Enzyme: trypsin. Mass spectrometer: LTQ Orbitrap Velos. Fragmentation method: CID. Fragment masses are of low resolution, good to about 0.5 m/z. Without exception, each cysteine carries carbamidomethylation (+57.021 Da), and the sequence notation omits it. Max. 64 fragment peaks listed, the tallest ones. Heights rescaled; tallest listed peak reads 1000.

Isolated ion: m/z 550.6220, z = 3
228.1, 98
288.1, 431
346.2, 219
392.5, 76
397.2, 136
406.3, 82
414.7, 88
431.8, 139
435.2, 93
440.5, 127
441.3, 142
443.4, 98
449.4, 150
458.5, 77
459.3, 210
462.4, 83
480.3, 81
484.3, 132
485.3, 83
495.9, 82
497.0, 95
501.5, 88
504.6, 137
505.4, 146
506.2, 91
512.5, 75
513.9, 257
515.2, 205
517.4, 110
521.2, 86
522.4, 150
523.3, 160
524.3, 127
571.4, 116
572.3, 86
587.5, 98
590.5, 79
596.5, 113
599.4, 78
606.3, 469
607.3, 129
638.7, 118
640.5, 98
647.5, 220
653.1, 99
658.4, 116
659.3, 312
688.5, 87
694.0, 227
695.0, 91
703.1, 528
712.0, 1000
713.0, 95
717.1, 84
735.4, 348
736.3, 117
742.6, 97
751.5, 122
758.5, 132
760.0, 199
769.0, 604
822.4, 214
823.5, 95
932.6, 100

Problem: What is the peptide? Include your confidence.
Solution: LNENKQTSEFIAQK (confidence 0.99)

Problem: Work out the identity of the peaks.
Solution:
ion	m/z
b2	228.1
y3	346.2
b7(2+)	414.7
y4-H2O	441.3
b8(2+)	458.5
y4	459.3
y8(2+)	462.4
b9-H2O(2+)	513.9
y10(2+)	590.5
b10(2+)	596.5
b5	599.4
y5	606.3
y5 iso1	607.3
y11(2+)	647.5
b12(2+)	688.5
y12(2+)	712.0
y6	735.4
y6 iso1	736.3
y13(2+)	769.0
y7	822.4
y7 iso1	823.5

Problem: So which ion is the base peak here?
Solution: m/z: 712.0 | Ion: y12(2+) | Description: the last 12 residues (ENKQTSEFIAQK), charge 2+